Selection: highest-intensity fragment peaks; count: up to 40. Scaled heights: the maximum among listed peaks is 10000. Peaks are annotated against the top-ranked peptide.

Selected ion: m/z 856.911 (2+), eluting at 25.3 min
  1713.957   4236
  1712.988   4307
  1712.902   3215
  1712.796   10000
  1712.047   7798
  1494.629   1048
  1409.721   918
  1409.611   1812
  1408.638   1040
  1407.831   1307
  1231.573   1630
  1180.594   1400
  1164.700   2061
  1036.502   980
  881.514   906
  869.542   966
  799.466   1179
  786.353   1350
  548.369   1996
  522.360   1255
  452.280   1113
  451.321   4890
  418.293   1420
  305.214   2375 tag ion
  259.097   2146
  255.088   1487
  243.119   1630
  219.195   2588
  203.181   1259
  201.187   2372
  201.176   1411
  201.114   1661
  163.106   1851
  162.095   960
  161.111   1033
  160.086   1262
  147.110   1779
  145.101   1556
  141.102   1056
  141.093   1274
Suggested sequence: [iTRAQ8plex]-YSEAGDFFETSR
Reliability: 0.60
Alternative assignments: none found
Observed mass: 1711.807 Da

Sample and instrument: Species: Arachis hypogaea. Sample conditions: run type: fraction series; material: shell; extract: high-pH reversed-phase peptide fraction; itraq channels: mixed treatment conditions. Digestion protease: trypsin. MS used: TripleTOF 5600.